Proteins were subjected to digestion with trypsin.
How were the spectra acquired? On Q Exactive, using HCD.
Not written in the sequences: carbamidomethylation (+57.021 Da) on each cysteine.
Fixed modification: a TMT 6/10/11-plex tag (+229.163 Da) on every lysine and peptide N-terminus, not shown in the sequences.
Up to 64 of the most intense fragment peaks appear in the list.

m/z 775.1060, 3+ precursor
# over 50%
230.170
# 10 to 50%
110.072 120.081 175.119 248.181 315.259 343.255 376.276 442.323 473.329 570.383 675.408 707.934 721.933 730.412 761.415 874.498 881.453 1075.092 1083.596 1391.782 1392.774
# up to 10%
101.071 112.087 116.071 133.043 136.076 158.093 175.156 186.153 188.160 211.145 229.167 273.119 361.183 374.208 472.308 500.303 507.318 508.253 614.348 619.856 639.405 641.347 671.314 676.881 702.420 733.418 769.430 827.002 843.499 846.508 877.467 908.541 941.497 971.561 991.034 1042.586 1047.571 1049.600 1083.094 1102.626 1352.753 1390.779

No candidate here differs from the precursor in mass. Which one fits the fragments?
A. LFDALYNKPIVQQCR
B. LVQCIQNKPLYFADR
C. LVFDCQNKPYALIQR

LVQCIQNKPLYFADR, candidate B. How many b and y ions does each candidate match? 4 for A, 20 for B and 6 for C.

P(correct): 99%
Assigned peaks: 175.119 is y1+, 361.183 is y3+, 508.253 is y4+, 671.314 is y5+, 881.453 is y7+, 619.856 is y8++, 1352.753 is y9+, 676.881 is y9++, 877.467 is y12++, 941.497 is y13++, 991.034 is y14++, 343.255 is b1+, 442.323 is b2+, 570.383 is b3+, 730.412 is b4+, 843.499 is b5+, 971.561 is b6+, 721.933 is b8++, 827.002 is b10++, 1075.092 is b14++, 158.093 is y1-NH3+, 273.119 is y2-NH3+, 315.259 is a1+, 702.420 is a4+, 769.430 is precursor-NH3+++, 211.145 is internal PL, 374.208 is internal PLY, 472.308 is internal NK, 101.071 is Q immonium, 112.087 is R-NH3 immonium, 120.081 is F immonium, 133.043 is C(cam) immonium, 136.076 is Y immonium, 230.170 is whole tag